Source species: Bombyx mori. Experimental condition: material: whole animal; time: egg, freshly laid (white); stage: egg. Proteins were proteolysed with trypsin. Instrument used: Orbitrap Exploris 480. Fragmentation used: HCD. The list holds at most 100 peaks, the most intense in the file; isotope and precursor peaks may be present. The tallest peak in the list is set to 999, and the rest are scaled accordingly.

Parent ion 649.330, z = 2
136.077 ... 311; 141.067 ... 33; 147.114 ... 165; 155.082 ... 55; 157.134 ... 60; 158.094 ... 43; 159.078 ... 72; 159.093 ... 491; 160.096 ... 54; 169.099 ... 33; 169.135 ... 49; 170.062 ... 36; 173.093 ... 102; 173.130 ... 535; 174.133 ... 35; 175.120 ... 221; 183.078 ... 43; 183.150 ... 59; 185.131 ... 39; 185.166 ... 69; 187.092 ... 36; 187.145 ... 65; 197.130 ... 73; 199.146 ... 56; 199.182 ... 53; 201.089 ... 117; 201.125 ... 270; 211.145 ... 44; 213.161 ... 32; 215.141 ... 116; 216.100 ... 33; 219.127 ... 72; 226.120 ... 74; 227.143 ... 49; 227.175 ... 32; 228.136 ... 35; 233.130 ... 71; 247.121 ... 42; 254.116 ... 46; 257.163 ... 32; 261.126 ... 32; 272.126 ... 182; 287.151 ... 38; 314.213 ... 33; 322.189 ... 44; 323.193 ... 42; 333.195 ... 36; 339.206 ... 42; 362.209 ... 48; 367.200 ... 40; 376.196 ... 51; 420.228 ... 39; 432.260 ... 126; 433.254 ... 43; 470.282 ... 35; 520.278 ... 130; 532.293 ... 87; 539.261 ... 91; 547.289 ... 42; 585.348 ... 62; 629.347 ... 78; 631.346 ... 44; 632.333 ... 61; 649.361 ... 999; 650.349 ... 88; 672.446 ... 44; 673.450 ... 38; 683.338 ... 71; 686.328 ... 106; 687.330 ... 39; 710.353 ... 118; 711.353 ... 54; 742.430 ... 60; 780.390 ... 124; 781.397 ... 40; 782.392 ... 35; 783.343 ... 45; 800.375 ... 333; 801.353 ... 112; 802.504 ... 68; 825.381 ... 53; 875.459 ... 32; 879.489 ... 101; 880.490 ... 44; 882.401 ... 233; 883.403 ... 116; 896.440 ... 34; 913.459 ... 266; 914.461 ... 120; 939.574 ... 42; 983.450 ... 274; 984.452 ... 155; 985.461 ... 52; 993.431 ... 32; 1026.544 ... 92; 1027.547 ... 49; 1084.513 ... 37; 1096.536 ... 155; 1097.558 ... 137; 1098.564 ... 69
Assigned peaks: y(1) +R = 175.12, y(3) +SN = 376.20, y(4) +Y = 539.26, y(5) +F = 686.33, y(6) +N = 800.38, y(7) +L = 913.46, y(8) +L = 1026.54, b(2) +EA = 201.09, b(3) +A = 272.13, y(1)-NH3 = 158.09, y(6)-NH3 = 783.34, y(7)-NH3 = 896.44, b(2)-H2O = 183.08, b(3)-H2O = 254.12, b(4)-H2O = 367.20, a(2) = 173.09, imm(Y) = 136.08, y(5) 13C = 687.33, y(7) 13C = 914.46, y(8) 13C = 1027.55
ID: EAALLNFYSNR [very likely, 90%]
Modified residues: none
Theoretical neutral mass: 1296.6463 Da
Cleavages seen: 8 of 10
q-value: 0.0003
From protein: GB1/RHD3-type G domain-containing protein (101737960, A0A8R2ANI8)
Residues: 709-719
Organism: Bombyx mori
Neutral mass: 1296.645 Da